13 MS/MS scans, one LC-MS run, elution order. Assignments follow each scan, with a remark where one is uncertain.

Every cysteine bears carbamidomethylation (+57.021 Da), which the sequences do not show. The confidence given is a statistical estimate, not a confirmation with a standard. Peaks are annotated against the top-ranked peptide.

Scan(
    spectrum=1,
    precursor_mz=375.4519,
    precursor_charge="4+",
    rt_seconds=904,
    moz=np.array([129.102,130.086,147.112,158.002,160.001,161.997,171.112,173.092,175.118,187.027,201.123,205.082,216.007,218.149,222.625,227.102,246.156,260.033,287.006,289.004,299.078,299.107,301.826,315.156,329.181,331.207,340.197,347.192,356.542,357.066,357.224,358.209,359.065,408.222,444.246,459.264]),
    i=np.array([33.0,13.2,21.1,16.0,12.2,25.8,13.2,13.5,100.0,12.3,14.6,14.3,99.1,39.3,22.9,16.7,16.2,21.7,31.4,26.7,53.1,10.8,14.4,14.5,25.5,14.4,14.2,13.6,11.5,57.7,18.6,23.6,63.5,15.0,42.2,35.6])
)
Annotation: 147.112 (y1 +K), 218.149 (y2 +A), 347.192 (y3 +E), 444.246 (y4 +P), 222.625 (y4(2+)), 340.197 (b2 +K(gg)P), 129.102 (y1-18), 130.086 (y1-17), 201.123 (y2-17), 329.181 (y3-18), 358.209 (int QKT)
Likeliest peptide: K(gg)PAQKTAESPEAK - toss-up or KPAQK(gg)TAESPEAK - long shot
Localization is not certain.

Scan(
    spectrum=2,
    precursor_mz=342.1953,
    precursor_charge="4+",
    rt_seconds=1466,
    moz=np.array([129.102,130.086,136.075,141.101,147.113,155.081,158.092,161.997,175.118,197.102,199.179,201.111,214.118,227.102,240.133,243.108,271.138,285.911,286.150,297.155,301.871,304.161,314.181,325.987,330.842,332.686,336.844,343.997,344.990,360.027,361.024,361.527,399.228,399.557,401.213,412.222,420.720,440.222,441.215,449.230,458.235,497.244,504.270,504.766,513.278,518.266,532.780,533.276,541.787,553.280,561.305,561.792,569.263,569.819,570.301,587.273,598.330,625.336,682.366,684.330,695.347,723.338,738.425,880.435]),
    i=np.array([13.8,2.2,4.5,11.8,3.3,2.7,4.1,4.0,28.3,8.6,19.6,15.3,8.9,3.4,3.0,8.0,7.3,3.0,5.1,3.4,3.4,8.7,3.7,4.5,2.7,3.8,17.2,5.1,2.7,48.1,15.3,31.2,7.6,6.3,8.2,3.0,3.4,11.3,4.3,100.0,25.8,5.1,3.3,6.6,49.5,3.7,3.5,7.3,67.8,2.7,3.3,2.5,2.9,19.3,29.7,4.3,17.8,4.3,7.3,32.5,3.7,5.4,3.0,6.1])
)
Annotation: 175.118 (y1 +R), 304.161 (y2 +E), 401.213 (y3 +P), 201.111 (y3(2+)), 458.235 (y4 +G), 587.273 (y5 +E), 684.330 (y6 +P), 420.720 (y7(2+) +R), 449.230 (y8(2+) +G), 570.301 (y9(2+) +K(gg)), 158.092 (y1-17), 286.150 (y2-18), 440.222 (y4-18), 441.215 (y4-17), 569.263 (y5-18), 880.435 (y8-17), 561.792 (y9-17(2+)), 199.179 (a2), 155.081 (int GP), 227.102 (int PE)
Likeliest peptide: ILK(gg)GRPEGPER - near certain

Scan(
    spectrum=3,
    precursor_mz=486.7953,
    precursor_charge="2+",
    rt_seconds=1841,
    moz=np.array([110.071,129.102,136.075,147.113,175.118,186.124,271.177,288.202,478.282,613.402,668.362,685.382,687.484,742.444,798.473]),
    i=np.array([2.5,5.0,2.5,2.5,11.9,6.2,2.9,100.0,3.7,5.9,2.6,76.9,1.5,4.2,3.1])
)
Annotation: 175.118 (y1 +R), 288.202 (y2 +I), 186.124 (b2 +GK), 685.382 (b7), 798.473 (b8 +I), 271.177 (y2-17), 668.362 (b7-17), 478.282 (p-17(2+))
Likeliest peptide: GKIALSDIR - very likely

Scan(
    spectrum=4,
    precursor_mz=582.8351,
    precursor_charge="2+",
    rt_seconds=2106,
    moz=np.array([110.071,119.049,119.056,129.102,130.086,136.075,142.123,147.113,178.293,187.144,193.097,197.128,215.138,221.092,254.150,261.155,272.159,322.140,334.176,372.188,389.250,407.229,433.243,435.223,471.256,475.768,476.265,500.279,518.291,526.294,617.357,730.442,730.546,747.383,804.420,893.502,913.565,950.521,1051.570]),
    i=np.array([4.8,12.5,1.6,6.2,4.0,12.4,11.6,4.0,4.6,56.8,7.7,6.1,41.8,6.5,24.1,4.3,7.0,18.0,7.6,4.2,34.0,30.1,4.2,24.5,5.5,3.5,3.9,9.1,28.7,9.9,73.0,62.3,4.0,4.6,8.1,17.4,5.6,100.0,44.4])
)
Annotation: 147.113 (y1 +K), 389.250 (y2 +K(gg)), 518.291 (y3 +E), 617.357 (y4 +V), 730.442 (y5 +I), 893.502 (y6 +Y), 950.521 (y7 +G), 475.768 (y7(2+)), 1051.570 (y8 +T), 526.294 (y8(2+)), 215.138 (b2 +IT), 272.159 (b3 +G), 435.223 (b4 +Y), 129.102 (y1-18), 130.086 (y1-17), 500.279 (y3-18), 197.128 (b2-18), 254.150 (b3-18), 187.144 (a2), 407.229 (a4), 193.097 (int GY-28), 221.092 (int GY), 322.140 (int TGY), 334.176 (int GYI), 372.188 (int EK(gg)), 433.243 (int GYIV), 471.256 (int VEK(gg)), 136.075 (immonium Y)
Likeliest peptide: ITGYIVEK(gg)K - near certain

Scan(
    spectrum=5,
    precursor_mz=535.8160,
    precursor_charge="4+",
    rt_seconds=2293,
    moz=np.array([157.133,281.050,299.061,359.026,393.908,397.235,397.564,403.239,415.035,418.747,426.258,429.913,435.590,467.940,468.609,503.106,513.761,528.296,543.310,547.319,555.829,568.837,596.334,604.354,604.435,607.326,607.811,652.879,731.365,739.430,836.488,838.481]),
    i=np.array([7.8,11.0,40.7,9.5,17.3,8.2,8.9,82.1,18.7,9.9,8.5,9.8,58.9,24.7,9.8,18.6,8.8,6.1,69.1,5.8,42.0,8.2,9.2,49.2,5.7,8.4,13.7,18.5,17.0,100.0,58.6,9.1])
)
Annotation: 543.310 (y5), 739.430 (y7 +PV), 836.488 (y8 +P), 418.747 (y8(2+)), 555.829 (b10(2+)), 604.354 (b11(2+) +P), 403.239 (b11(3+)), 652.879 (b12(2+) +P), 435.590 (b12(3+)), 467.940 (b13(3+) +P), 607.326 (y12-17(2+)), 547.319 (b10-17(2+))
Likeliest peptide: KVVTKPKEEAPPPPVPEVAK - very likely

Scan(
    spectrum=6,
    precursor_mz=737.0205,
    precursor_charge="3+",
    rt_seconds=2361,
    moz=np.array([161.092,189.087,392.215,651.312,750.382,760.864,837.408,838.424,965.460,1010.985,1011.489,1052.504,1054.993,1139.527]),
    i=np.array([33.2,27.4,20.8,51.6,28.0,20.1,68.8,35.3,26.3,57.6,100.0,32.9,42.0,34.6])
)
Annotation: 392.215 (y4), 651.312 (y6 +QM), 750.382 (y7 +V), 837.408 (y8 +S), 965.460 (y9 +Q), 1052.504 (y10 +S), 1139.527 (y11 +S), 1010.985 (y20(2+)), 189.087 (b2 +TS), 161.092 (a2), 1011.489 (y20(2+) M+1)
Likeliest peptide: TSSDVSLHGSVSSQSVQMSASK - very likely

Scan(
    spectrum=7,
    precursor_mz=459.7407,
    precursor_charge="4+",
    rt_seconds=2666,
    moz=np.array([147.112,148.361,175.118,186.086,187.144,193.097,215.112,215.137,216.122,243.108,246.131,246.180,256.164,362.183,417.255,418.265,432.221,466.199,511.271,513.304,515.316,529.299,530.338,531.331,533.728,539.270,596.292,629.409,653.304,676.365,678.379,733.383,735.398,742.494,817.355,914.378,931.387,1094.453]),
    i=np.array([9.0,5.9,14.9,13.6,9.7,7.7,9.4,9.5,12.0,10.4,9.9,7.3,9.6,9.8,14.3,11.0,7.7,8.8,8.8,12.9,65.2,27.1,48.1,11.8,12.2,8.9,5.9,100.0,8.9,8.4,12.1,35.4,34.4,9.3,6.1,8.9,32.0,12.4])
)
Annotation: 175.118 (y1 +R), 417.255 (y2 +K(gg)), 530.338 (y3 +L), 629.409 (y4 +V), 742.494 (y5 +I), 817.355 (b8), 931.387 (b9 +N), 466.199 (b9(2+)), 1094.453 (b10 +Y)
Likeliest peptide: YDGGSHVTNYIVLK(gg)R - near certain

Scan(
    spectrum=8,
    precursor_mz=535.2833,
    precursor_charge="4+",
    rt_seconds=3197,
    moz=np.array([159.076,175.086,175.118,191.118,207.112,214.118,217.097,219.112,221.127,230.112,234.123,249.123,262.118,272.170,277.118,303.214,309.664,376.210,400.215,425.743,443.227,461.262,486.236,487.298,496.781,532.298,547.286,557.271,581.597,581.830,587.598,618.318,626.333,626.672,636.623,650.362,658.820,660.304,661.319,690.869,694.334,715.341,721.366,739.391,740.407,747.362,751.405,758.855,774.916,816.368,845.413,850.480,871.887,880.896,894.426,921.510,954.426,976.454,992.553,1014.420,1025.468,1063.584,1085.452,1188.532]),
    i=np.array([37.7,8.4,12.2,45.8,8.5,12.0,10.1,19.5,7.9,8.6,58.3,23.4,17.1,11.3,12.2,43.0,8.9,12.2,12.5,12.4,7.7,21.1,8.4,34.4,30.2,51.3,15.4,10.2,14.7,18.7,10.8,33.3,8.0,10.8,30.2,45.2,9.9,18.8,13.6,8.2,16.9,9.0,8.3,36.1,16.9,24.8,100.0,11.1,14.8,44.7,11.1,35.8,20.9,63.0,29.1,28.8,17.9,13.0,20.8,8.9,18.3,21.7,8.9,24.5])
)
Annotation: 175.118 (y1 +R), 272.170 (y2 +P), 487.298 (y4 +SK), 650.362 (y5 +Y), 751.405 (y6 +T), 376.210 (y6(2+)), 850.480 (y7 +V), 425.743 (y7(2+)), 921.510 (y8 +A), 461.262 (y8(2+)), 992.553 (y9 +A), 496.781 (y9(2+)), 1063.584 (y10 +A), 532.298 (y10(2+)), 581.830 (y11(2+) +V), 690.869 (y13(2+) +SM), 739.391 (y14(2+) +P), 774.916 (y15(2+) +A), 626.333 (y18(3+) +AEK), 262.118 (b2 +NF), 661.319 (b6), 845.413 (b8 +PS), 976.454 (b9 +M), 234.123 (a2), 191.118 (int FA-28), 214.118 (int AAA), 219.112 (int FA), 486.236 (int PSMVA), 557.271 (int PSMVAA), 626.672 (y18(3+) M+1)
Likeliest peptide: NFAEKAPSMVAAAVTYSKPR - near certain

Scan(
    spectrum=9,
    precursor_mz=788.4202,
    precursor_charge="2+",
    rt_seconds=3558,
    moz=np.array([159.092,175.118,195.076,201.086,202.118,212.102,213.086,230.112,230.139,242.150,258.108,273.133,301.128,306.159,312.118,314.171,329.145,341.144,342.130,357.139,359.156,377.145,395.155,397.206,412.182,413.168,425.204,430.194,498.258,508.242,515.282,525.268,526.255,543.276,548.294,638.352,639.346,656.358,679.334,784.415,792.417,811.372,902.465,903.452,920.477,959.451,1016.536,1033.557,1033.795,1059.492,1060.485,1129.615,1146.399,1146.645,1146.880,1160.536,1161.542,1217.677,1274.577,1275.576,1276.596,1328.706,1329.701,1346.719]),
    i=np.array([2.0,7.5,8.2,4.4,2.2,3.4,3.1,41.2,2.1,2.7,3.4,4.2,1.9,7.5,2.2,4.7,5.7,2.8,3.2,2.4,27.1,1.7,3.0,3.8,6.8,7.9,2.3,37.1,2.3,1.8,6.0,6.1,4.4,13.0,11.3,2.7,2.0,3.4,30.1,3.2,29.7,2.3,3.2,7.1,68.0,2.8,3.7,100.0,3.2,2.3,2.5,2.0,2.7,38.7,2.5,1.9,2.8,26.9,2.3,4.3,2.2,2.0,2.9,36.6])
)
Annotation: 175.118 (y1 +R), 306.159 (y2 +M), 548.294 (y3 +K(gg)), 679.334 (y4 +M), 792.417 (y5 +I), 920.477 (y6 +Q), 1033.557 (y7 +I), 1146.645 (y8 +I), 1217.677 (y9 +A), 1346.719 (y10 +E), 230.112 (b2 +TQ), 359.156 (b3 +E), 430.194 (b4 +A), 543.276 (b5 +I), 656.358 (b6 +I), 784.415 (b7 +Q), 903.452 (y6-17), 1016.536 (y7-17), 1129.615 (y8-17), 1328.706 (y10-18), 1329.701 (y10-17), 212.102 (b2-18), 213.086 (b2-17), 341.144 (b3-18), 342.130 (b3-17), 412.182 (b4-18), 413.168 (b4-17), 525.268 (b5-18), 638.352 (b6-18), 202.118 (a2), 515.282 (a5), 201.086 (int EA), 242.150 (int IQ), 258.108 (int QE), 314.171 (int EAI), 329.145 (int QEA)
Likeliest peptide: TQEAIIQIMK(gg)MR - near certain

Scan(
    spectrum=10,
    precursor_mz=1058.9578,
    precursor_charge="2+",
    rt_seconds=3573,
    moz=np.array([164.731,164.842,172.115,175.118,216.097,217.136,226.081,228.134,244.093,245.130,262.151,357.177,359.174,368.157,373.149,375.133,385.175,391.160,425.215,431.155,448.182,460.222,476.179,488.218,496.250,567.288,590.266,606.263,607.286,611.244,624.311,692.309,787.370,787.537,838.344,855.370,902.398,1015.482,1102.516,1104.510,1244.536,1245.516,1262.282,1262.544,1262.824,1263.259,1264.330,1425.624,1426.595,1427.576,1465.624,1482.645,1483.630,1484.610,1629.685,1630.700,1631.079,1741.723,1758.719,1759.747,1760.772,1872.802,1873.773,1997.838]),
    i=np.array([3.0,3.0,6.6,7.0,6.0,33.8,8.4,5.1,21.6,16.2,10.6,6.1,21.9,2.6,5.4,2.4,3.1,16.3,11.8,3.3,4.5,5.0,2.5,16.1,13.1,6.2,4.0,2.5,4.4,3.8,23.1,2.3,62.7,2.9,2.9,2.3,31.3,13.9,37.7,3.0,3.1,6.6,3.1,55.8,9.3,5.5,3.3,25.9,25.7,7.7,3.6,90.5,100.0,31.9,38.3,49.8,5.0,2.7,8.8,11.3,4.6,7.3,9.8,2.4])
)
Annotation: 175.118 (y1 +R), 262.151 (y2 +S), 425.215 (y3 +Y), 496.250 (y4 +A), 567.288 (y5 +A), 624.311 (y6 +G), 787.370 (y7 +Y), 902.398 (y8 +D), 1015.482 (y9 +L), 1102.516 (y10 +S), 1262.544 (y11 +C), 1425.624 (y12 +Y), 1482.645 (y13 +G), 1629.685 (y14 +F), 1758.719 (y15 +E), 1872.802 (y16 +N), 245.130 (b2 +MI), 359.174 (b3 +N), 488.218 (b4 +E), 692.309 (b6 +FG), 855.370 (b7 +Y), 607.286 (y6-17), 1244.536 (y11-18), 1245.516 (y11-17), 1465.624 (y13-17), 1741.723 (y15-17), 838.344 (b7-17), 217.136 (a2), 460.222 (a4), 216.097 (int NE-28), 226.081 (int NE-18), 228.134 (int IN), 244.093 (int NE), 357.177 (int INE), 373.149 (int NEF-18), 391.160 (int NEF), 448.182 (int NEFG), 476.179 (int CSLD), 1630.700 (y14 M+1)
Likeliest peptide: MINEFGYCSLDYGAAYSR - near certain

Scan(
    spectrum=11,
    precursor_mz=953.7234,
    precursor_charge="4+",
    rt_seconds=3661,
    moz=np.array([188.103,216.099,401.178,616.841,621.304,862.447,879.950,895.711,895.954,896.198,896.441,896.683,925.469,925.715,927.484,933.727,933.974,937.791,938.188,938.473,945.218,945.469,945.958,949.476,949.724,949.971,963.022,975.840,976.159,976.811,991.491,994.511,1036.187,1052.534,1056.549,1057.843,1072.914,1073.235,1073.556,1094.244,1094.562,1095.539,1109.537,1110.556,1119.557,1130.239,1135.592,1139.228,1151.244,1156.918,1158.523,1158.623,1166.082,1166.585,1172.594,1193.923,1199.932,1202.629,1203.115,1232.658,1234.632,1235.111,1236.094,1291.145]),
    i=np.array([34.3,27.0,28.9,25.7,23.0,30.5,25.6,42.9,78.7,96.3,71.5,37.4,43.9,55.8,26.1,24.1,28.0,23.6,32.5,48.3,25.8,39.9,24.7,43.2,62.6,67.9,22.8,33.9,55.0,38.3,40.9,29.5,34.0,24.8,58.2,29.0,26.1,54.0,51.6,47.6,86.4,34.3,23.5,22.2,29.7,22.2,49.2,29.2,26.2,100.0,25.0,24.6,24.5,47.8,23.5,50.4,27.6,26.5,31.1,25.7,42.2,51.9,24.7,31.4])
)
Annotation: 621.304 (y5), 862.447 (y7 +QL), 991.491 (y8 +E), 1232.658 (y10 +LK), 616.841 (y10(2+)), 994.511 (y17(2+)), 1109.537 (y19(2+) +DD), 1166.082 (y20(2+) +L), 1234.632 (y21(2+) +H), 1291.145 (y22(2+) +L), 1056.549 (y26(3+)), 1094.244 (y27(3+) +L), 1156.918 (y29(3+) +GM), 216.099 (b2 +NT), 401.178 (b4 +QG), 1166.585 (b20-18(2+)), 188.103 (a2), 949.476 (p-17(4+)), 949.724 (p-17(4+) M+1), 949.971 (p-17(4+) M+2)
Likeliest peptide: NTQGMLK(gg)DTQLHLDDALRGQDDLKEQLAM(ox)VER - very likely

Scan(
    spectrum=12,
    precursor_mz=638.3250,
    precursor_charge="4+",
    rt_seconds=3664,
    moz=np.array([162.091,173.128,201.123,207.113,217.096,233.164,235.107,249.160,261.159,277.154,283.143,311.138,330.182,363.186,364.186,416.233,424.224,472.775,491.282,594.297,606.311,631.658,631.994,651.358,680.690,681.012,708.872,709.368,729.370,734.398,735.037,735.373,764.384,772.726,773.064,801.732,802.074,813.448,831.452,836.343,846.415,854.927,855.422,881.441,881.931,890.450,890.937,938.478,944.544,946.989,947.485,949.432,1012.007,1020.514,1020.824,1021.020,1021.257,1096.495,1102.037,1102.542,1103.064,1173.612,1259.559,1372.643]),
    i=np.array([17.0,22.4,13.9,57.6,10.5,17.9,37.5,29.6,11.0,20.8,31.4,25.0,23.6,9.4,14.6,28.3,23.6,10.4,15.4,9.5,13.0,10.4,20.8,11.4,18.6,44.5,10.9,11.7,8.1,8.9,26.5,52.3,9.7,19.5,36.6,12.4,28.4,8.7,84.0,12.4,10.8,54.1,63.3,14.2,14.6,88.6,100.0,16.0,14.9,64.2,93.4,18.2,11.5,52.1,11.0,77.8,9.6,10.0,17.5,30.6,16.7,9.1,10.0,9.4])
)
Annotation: 363.186 (y3 +SEK), 491.282 (y4 +K), 606.311 (y5 +D), 734.398 (y6 +K), 831.452 (y7 +P), 416.233 (y7(2+)), 944.544 (y8 +I), 472.775 (y8(2+)), 1173.612 (y10 +ND), 651.358 (y11(2+) +K), 708.872 (y12(2+) +D), 854.927 (y14(2+) +YE), 890.450 (y15(2+) +A), 946.989 (y16(2+) +L), 631.658 (y16(3+)), 1020.514 (y17(2+) +F), 680.690 (y17(3+)), 1102.037 (y18(2+) +Y), 735.037 (y18(3+)), 772.726 (y19(3+) +L), 801.732 (y20(3+) +S), 235.107 (b2 +FS), 802.074 (b20(3+)), 813.448 (y7-18), 764.384 (y13-18(2+)), 846.415 (y14-17(2+)), 881.441 (y15-18(2+)), 881.931 (y15-17(2+)), 938.478 (y16-17(2+)), 1012.007 (y17-17(2+)), 217.096 (b2-18), 330.182 (b3-18), 207.113 (a2), 173.128 (int SL-28), 201.123 (int SL), 233.164 (int FL-28), 249.160 (int LY-28), 261.159 (int FL), 277.154 (int LY), 283.143 (int YF-28), 311.138 (int YF), 364.186 (int SLY), 424.224 (int LYF), 631.994 (y16(3+) M+1), 709.368 (y12(2+) M+1), 735.373 (y18(3+) M+1), 773.064 (y19(3+) M+1), 855.422 (y14(2+) M+1), 947.485 (y16(2+) M+1), 1021.020 (y17(2+) M+1), 1102.542 (y18(2+) M+1)
Likeliest peptide: FSLYFLAYEDKNDIPKDKSEK - near certain

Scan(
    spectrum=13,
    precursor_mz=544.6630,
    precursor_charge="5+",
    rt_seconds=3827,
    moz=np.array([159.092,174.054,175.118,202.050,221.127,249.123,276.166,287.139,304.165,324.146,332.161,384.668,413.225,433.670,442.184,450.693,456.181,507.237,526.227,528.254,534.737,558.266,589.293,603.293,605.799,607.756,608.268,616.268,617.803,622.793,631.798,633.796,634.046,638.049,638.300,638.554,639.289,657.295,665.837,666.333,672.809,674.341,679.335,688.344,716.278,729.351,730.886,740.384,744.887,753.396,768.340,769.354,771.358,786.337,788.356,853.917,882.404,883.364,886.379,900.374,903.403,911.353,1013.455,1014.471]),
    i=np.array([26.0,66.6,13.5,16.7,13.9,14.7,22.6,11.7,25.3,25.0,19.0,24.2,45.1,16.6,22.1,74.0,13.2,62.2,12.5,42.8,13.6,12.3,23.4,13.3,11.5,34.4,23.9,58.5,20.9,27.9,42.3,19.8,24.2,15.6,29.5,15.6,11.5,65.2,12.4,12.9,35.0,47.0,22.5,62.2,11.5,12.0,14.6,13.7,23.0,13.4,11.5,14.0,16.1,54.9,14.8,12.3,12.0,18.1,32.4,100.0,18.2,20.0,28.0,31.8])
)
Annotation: 657.295 (y5), 786.337 (y6 +E), 900.374 (y7 +N), 450.693 (y7(2+)), 1013.455 (y8 +L), 507.237 (y8(2+)), 853.917 (b13(2+)), 688.344 (b16(3+) +LNE), 639.289 (y5-18), 384.668 (y6-18(2+)), 883.364 (y7-17), 442.184 (y7-17(2+))
Likeliest peptide: LNFLESK(gg)FSLHEM(ox)LNEM(ox)SEFK - toss-up

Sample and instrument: Species sampled: Mus musculus. Sample conditions: material: tibialis anterior muscle (pooled); extract: diGly (K-ε-GG) ubiquitin remnant peptide enrichment. Protein cleavage by trypsin. Spectra were recorded on Orbitrap Fusion Lumos using HCD fragmentation.